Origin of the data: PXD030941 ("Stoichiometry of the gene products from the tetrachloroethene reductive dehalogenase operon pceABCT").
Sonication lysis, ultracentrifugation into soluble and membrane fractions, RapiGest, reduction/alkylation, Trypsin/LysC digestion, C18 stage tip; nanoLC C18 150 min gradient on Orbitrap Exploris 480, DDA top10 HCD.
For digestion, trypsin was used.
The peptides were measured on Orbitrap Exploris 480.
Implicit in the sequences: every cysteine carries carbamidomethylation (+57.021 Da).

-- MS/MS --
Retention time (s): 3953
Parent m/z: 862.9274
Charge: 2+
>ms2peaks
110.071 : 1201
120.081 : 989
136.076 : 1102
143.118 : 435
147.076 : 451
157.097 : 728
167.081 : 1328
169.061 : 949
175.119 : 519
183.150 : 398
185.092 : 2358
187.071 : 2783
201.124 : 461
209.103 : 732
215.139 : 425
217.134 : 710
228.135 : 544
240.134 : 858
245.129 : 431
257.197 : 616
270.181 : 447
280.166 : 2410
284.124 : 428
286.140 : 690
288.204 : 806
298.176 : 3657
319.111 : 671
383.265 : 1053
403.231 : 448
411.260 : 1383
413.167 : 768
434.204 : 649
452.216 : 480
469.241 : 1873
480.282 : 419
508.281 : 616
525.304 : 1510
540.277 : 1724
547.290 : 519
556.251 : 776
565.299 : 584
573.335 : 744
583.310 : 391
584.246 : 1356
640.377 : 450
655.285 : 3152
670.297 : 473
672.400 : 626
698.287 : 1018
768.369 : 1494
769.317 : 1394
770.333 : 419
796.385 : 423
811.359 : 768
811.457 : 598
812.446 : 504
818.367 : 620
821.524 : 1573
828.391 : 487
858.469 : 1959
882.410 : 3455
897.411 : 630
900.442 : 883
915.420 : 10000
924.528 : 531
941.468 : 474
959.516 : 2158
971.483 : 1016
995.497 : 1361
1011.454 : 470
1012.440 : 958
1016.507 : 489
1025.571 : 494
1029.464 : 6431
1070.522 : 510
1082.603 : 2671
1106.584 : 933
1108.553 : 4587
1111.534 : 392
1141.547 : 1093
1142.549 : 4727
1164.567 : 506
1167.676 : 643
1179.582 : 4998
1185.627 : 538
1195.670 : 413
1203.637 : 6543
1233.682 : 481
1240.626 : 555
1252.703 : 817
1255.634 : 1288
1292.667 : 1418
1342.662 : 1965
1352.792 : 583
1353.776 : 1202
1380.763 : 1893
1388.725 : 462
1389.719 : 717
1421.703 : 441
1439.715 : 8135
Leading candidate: EGVPSIINPYDAHALE, secure
Mods: none
Chemical formula: C77H117N19O26
Cleavages seen: 10 of 15
Observed mass: 1723.840 Da
Residues the ladder does not order: E1-G2, Y10-D11, H13-E16
Matched peaks: 110.07 imm. H, 136.08 imm. Y, 169.06 b2-H2O, 187.07 b2, 280.17 int. PSI-H2O, 286.14 b3, 298.18 int. PSI, 411.26 int. PSII, 452.22 b5-H2O, 469.24 y4, 525.30 int. PSIIN, 540.28 y5, 565.30 b6-H2O, 583.31 b6, 584.25 int. PYDAH, 655.29 int. PYDAHA, 818.37 y7, 897.41 y8-H2O, 915.42 y8, 1011.45 y9-H2O, 1012.44 y9-NH3, 1029.46 y9, 1142.55 y10, 1255.63 y11, 1342.66 y12, 1421.70 y13-H2O, 1439.72 y13